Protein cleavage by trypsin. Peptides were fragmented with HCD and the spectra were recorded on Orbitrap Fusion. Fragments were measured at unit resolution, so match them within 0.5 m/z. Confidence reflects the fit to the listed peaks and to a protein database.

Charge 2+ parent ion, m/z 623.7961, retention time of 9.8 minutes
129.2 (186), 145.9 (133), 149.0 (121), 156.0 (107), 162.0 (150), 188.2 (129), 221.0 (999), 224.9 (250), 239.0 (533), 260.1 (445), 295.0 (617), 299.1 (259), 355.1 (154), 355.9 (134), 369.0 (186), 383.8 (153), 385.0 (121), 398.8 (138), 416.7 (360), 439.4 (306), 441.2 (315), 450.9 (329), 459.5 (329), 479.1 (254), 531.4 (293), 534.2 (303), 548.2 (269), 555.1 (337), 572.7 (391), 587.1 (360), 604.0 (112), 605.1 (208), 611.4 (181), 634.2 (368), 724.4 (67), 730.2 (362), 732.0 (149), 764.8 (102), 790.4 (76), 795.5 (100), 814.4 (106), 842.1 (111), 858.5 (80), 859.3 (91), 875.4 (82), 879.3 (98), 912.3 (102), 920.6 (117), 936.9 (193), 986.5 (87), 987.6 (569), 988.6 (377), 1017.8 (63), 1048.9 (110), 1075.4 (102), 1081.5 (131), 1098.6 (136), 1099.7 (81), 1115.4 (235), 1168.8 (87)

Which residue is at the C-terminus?
Arginine (R)

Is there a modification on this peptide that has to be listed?
No, none to report.

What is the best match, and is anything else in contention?
MQEQQADIQR - 0.99

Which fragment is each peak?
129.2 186 unassigned
145.9 133 unassigned
149.0 121 unassigned
156.0 107 unassigned
162.0 150 unassigned
188.2 129 unassigned
221.0 999 unassigned
224.9 250 unassigned
239.0 533 unassigned
260.1 445 b2
295.0 617 unassigned
299.1 259 unassigned
355.1 154 unassigned
355.9 134 unassigned
369.0 186 unassigned
383.8 153 unassigned
385.0 121 unassigned
398.8 138 unassigned
416.7 360 unassigned
439.4 306 unassigned
441.2 315 unassigned
450.9 329 unassigned
459.5 329 unassigned
479.1 254 unassigned
531.4 293 y4
534.2 303 unassigned
548.2 269 unassigned
555.1 337 unassigned
572.7 391 unassigned
587.1 360 unassigned
604.0 112 unassigned
605.1 208 unassigned
611.4 181 unassigned
634.2 368 unassigned
724.4 67 unassigned
730.2 362 y6
732.0 149 unassigned
764.8 102 unassigned
790.4 76 unassigned
795.5 100 unassigned
814.4 106 b7-NH3
842.1 111 unassigned
858.5 80 y7
859.3 91 unassigned
875.4 82 unassigned
879.3 98 unassigned
912.3 102 unassigned
920.6 117 unassigned
936.9 193 unassigned
986.5 87 unassigned
987.6 569 y8
988.6 377 y8 13C
1017.8 63 unassigned
1048.9 110 unassigned
1075.4 102 unassigned
1081.5 131 unassigned
1098.6 136 y9-NH3
1099.7 81 y9-NH3 13C
1115.4 235 y9
1168.8 87 unassigned

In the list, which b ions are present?
b2.